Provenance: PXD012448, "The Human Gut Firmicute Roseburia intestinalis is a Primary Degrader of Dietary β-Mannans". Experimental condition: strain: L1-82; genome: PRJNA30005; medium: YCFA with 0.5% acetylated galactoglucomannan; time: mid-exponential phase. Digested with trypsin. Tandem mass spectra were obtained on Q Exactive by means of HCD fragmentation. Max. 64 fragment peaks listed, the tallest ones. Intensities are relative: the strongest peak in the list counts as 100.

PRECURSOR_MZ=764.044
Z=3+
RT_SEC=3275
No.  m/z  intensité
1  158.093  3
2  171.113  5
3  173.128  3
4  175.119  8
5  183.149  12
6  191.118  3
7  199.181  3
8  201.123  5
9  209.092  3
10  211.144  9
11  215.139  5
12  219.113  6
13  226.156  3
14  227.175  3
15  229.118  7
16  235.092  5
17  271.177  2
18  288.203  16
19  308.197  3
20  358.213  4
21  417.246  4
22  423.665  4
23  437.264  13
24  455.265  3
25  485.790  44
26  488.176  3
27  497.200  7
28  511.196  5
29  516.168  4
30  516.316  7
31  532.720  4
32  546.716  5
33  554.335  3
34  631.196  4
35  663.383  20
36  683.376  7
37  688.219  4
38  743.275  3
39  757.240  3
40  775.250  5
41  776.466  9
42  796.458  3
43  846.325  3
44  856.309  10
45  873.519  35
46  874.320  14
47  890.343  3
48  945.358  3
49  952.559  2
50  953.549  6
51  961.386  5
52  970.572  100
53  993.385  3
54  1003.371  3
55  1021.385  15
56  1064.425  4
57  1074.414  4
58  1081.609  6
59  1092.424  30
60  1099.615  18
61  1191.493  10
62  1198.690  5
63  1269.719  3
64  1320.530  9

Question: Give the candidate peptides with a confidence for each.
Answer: MC[+57.0215]SHN[+0.9840]GSVFAVEPPLFVELR
Certainty: 0.98
Could also be: none in contention

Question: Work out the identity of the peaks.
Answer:
| m/z | ion |
|---|---|
| 175.119 | y1 |
| 288.203 | y2 |
| 417.246 | y3 |
| 516.316 | y4 |
| 663.383 | y5 |
| 776.466 | y6 |
| 873.519 | y7 |
| 437.264 | y7 2+ |
| 970.572 | y8 |
| 485.790 | y8 2+ |
| 1099.615 | y9 |
| 1198.690 | y10 |
| 1269.719 | y11 |
| 516.168 | b4 |
| 631.196 | b5 |
| 688.219 | b6 |
| 775.250 | b7 |
| 874.320 | b8 |
| 1021.385 | b9 |
| 511.196 | b9 2+ |
| 1092.424 | b10 |
| 546.716 | b10 2+ |
| 1191.493 | b11 |
| 1320.530 | b12 |
| 158.093 | y1-NH3 |
| 271.177 | y2-NH3 |
| 952.559 | y8-H2O |
| 953.549 | y8-NH3 |
| 1081.609 | y9-H2O |
| 757.240 | b7-H2O |
| 856.309 | b8-H2O |
| 1003.371 | b9-H2O |
| 1074.414 | b10-H2O |
| 488.176 | a4 |
| 846.325 | a8 |
| 1064.425 | a10 |
| 171.113 | internal AV |
| 183.149 | internal PL-CO |
| 191.118 | internal FA-CO |
| 201.123 | internal VE-CO |
| 211.144 | internal PL |
| 219.113 | internal FA |
| 229.118 | internal VE |
| 308.197 | internal PPL |
| 358.213 | internal PLF |
| 455.265 | internal PPLF |
| 554.335 | internal PPLFV |
| 683.376 | internal PPLFVE |

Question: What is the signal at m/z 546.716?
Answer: m/z 546.716 represents b10 2+, namely the first 10 residues (MCSHNGSVFA), charge 2+.